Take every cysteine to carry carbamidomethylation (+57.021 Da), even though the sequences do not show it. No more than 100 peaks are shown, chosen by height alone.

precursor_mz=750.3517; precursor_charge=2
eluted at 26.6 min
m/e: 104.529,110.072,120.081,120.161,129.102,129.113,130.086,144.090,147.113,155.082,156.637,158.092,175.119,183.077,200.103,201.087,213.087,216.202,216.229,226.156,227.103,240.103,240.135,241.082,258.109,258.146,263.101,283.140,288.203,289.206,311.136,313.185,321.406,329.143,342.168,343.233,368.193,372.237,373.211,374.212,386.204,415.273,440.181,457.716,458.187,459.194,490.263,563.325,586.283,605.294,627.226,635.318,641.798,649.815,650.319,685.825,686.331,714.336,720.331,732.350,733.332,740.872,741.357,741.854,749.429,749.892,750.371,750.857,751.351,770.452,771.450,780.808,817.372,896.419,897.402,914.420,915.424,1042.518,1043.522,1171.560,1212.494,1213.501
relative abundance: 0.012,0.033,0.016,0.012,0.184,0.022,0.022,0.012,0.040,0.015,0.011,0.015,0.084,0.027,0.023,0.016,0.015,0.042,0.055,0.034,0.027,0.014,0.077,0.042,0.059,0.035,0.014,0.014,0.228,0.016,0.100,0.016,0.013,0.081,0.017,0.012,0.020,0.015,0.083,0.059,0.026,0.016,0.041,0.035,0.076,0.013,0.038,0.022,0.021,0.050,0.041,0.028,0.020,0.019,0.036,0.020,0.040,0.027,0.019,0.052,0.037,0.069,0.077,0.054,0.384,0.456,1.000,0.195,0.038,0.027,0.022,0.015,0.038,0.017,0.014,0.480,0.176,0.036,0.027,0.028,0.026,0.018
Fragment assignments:
175.119  y1+
288.203  y2+
490.263  y4+
605.294  y5+
817.372  y7+
914.420  y8+
457.716  y8++
1042.518  y9+
1171.560  y10+
650.319  y11++
685.825  y12++
201.087  b2+
329.143  b3+
458.187  b4+
586.283  b5+
342.168  b6++
1212.494  b11+
158.092  y1-NH3+
386.204  y3-NH3+
896.419  y8-H2O+
897.402  y8-NH3+
641.798  y11-NH3++
183.077  b2-H2O+
311.136  b3-H2O+
440.181  b4-H2O+
200.103  internal-AQ
213.087  internal-PD
226.156  internal-KP
240.135  internal-EK-H2O
258.109  internal-QE
258.146  internal-EK
627.226  internal-PPDDSD
129.113  immonium R
289.206  y2+ iso1
459.194  b4+ iso1
915.424  y8+ iso1
1043.522  y9+ iso1
1213.501  b11+ iso1
Putative peptide: EAQEKPPDDSDLR
Estimated probability: 99%
Modified residues: none; Formula: C61H98N18O26; Calculated mass: 1498.6900 Da; Matched intensity: 39%; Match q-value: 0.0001

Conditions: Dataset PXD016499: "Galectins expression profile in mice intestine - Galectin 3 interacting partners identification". Sample origin: Mus musculus. Recorded for this sample: strain: C57BL/6; material: jejunum enterocytes. Digestion: trypsin. Fragmentation method: HCD.